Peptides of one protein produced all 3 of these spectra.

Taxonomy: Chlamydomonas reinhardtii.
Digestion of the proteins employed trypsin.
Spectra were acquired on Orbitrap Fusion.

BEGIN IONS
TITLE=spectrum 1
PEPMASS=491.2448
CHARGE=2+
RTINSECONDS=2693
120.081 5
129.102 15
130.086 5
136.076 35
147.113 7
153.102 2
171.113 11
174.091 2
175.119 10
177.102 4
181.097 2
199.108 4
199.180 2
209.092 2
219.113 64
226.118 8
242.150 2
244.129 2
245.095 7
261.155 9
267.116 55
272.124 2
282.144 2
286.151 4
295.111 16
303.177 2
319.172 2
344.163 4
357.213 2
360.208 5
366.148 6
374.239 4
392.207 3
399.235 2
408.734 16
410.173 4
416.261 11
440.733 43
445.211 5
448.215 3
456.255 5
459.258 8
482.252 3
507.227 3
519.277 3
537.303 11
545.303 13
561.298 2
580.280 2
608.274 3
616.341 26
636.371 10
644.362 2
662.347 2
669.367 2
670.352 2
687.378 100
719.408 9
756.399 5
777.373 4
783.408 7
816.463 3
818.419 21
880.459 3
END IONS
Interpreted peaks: 175.119 [y1]; 303.177 [y2]; 416.261 [y3]; 545.303 [y4]; 616.341 [y5]; 687.378 [y6]; 818.419 [y7]; 295.111 [b2]; 366.148 [b3]; 286.151 [y2-NH3]; 399.235 [y3-NH3]; 669.367 [y6-H2O]; 670.352 [y6-NH3]; 267.116 [a2]; 242.150 [int LQ]; 272.124 [int AAE]; 136.076 [Imm-Y]
Assignment: YMAAELQR - near certain

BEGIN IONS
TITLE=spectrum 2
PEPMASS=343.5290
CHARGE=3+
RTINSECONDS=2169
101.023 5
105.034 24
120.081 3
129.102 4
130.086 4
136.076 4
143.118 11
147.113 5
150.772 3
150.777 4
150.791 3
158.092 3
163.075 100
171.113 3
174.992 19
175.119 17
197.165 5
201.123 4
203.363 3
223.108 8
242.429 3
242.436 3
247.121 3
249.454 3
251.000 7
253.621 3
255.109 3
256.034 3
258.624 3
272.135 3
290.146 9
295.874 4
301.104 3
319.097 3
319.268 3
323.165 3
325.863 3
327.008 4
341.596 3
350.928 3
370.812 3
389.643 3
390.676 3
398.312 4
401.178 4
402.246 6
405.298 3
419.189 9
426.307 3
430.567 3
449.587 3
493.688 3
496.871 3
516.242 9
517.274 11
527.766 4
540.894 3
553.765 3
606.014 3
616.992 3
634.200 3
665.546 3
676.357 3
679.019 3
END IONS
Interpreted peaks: 175.119 [y1]; 290.146 [y2]; 419.189 [y3]; 516.242 [y4]; 258.624 [y4++]; 426.307 [b4]; 158.092 [y1-NH3]; 272.135 [y2-H2O]; 401.178 [y3-H2O]; 398.312 [a4]
Assignment: KIALSPEDR - near certain

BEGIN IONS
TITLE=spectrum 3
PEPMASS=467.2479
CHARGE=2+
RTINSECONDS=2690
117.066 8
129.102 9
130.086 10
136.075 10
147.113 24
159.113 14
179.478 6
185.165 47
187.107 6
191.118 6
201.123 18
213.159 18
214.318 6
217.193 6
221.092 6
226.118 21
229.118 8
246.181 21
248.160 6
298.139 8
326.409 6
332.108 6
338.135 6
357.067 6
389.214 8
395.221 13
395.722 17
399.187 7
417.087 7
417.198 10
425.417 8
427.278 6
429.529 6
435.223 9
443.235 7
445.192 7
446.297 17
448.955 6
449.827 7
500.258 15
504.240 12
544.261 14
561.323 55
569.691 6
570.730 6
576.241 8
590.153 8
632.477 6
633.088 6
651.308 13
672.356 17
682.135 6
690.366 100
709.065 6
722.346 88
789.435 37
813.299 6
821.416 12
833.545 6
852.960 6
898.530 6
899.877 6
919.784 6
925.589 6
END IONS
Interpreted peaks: 147.113 [y1]; 246.181 [y2]; 446.297 [y4]; 561.323 [y5]; 690.366 [y6]; 789.435 [y7]; 395.221 [y7++]; 129.102 [y1-H2O]; 130.086 [y1-NH3]; 672.356 [y6-H2O]; 226.118 [b3-H2O]; 117.066 [a2]; 332.108 [int EDS]; 445.192 [int EDSL]
Assignment: GSVEDSLVK - near certain
Further peaks fit a co-eluting peptide: LVAFDNQK (2+), giving 213.159 [b2]; 389.214 [y3]; 504.240 [y4]; 651.308 [y5]; 722.346 [y6]; 821.416 [y7]

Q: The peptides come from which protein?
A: protein-serine/threonine phosphatase (CHLRE_09g410600v5, A8J4N7).

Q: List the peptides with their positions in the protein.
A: YMAAELQR (73-80), GSVEDSLVK (87-95), KIALSPEDR (281-289).

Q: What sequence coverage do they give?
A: covered=26; length=361 residues; coverage=7%